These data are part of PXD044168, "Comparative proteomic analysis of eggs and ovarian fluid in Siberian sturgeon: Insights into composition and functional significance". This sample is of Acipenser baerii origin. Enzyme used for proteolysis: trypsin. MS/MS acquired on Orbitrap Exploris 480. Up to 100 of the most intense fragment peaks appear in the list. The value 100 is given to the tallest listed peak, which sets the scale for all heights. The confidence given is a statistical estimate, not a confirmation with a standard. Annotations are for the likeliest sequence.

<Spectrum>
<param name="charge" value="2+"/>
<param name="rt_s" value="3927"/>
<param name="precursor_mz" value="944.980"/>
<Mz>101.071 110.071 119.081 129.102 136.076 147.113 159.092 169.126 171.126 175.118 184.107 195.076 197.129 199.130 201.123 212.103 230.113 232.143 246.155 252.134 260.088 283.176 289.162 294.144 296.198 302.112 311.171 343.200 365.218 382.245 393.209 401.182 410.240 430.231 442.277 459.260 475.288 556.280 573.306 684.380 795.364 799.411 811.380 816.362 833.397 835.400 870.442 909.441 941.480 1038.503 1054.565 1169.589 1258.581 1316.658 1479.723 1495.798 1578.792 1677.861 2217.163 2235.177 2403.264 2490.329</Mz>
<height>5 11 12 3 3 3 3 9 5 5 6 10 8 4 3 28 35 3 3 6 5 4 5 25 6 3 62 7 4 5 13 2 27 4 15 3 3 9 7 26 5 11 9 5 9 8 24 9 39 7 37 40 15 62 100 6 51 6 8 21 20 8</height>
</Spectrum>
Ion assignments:
y13: 1479.723
y12: 1316.658
b3: 311.171
y14: 1578.792
y11: 1169.589
y9: 941.480
y10: 1054.565
b2: 212.103
b4: 410.240
y6: 684.380
b3-NH3: 294.144
y8: 870.442
y4: 442.277
y7: 799.411
b2-NH3: 195.076
b5-NH3: 556.280
b7: 835.400
internal PV: 197.129
b5: 573.306
y15: 1677.861
internal PVV: 296.198
a2: 184.107
y1: 175.118
a4: 382.245
Q immonium: 101.071
a3: 283.176
Y immonium: 136.076
y2: 232.143
internal PVVY: 459.260
Assignment: NPVVYFDIAADNQPLGR
How sure: almost certain, 99%
Mods: none; Formula: C85H129N23O26; Calculated mass: 1887.9479 Da; Intensity explained: 71%; Bond coverage: 13 of 16; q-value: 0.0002; From protein: Peptidyl-prolyl cis-trans isomerase (PPIF, A0AAD8G658); Location: 38-54; Measured neutral mass: 1887.945 Da; Order not shown by the fragments: N1-P2, N12-Q13, P14-L15
Probably co-isolated: TQLSPAPTGSFHISQLLNSHIQTQVK/3 at m/z 944.84, with y1 147.113, b2 230.113, b3 343.200, b4 430.231, y4 475.288, y20 2235.177, y22 2403.264